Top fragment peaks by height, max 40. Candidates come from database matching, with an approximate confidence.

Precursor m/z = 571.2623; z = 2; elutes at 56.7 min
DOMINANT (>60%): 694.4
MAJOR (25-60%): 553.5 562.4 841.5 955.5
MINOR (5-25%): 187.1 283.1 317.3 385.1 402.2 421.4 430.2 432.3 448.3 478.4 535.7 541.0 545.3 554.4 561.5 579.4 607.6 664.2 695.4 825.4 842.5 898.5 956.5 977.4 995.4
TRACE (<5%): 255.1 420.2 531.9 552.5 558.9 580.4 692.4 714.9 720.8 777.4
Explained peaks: y3 +GIK 317.3; y4 +D 432.3; y5 +F 579.4; y6 +D 694.4; y7 +F 841.5; y7++ 421.4; y8 +G 898.5; y9 +G 955.5; y9++ 478.4; y10++ +D 535.7; b2 +AD 187.1; b5 +GGF 448.3; b8 +DFD 825.4; b10 +GI 995.4; b4-H2O 283.1; b5-H2O 430.2; b6-H2O 545.3; b7-H2O 692.4; b10-H2O 977.4; a5 420.2; precursor-H2O++ 562.4; y5 13C 580.4; y6 13C 695.4; y7 13C 842.5; y9 13C 956.5
Candidate sequences:
- ADGGFDFDGIK: 99%
Modifications: none
Calculated monoisotopic mass: 1140.5088 Da
Matched intensity: 79%
Protein match: Cystathionine beta-lyase family protein involved in aluminum resistance (SAMN02745229_01078, A0A1M5WMY5)
Taxon: Butyrivibrio fibrisolvens
Precursor neutral mass: 1140.510 Da
Residues whose order the peaks leave open: G9-I10

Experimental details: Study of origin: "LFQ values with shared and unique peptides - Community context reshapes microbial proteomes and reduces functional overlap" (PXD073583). Sample details: medium: YCFA medium. Digestion: trypsin. Peptide fragmentation: CID. Fragments were measured at unit resolution, so match them within 0.5 m/z.